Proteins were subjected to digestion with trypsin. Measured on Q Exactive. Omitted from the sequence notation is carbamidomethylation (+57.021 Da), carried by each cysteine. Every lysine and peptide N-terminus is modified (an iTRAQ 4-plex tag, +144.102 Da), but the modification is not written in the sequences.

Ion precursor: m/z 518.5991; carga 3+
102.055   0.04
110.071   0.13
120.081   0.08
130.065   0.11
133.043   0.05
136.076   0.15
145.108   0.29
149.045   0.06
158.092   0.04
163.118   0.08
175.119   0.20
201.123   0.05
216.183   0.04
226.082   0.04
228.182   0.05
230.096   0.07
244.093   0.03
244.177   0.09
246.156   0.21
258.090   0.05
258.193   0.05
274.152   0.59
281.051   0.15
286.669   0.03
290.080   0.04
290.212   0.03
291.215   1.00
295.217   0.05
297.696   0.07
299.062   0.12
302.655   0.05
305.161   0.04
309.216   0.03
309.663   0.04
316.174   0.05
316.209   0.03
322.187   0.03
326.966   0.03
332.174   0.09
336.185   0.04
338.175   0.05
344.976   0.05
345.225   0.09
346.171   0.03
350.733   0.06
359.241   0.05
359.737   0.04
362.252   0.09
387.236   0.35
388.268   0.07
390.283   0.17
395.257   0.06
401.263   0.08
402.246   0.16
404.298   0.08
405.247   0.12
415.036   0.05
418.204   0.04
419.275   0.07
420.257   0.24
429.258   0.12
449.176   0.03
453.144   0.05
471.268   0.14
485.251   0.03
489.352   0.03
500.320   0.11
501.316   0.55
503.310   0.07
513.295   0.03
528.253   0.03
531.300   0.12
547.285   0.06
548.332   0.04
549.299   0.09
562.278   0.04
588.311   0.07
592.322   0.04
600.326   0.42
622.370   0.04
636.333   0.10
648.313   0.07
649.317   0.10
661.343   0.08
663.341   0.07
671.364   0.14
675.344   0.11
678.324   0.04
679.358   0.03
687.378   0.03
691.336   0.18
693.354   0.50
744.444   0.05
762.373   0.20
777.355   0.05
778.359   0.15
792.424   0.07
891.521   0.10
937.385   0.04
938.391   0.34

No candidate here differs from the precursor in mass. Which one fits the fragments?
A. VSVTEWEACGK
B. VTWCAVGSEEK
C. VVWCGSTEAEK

Option B.

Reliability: very strong
Annotation: 291.22 = y1 | 693.35 = y5 | 145.11 = cleaved tag | 420.26 = y2 | 762.37 = b5 | 691.34 = b4 | 402.25 = y2-H2O | 531.30 = b3 | 675.34 = y5-H2O | 636.33 = y4 | 345.23 = b2 | 549.30 = y3 | 244.18 = b1 | 792.42 = y6 | 663.34 = a4 | 503.31 = a3 | 133.04 = imm(C(cam)) | 338.18 = y5-H2O(2+) | 102.06 = imm(E) | 309.66 = y4-H2O(2+) | 216.18 = a1 | 513.30 = b3-H2O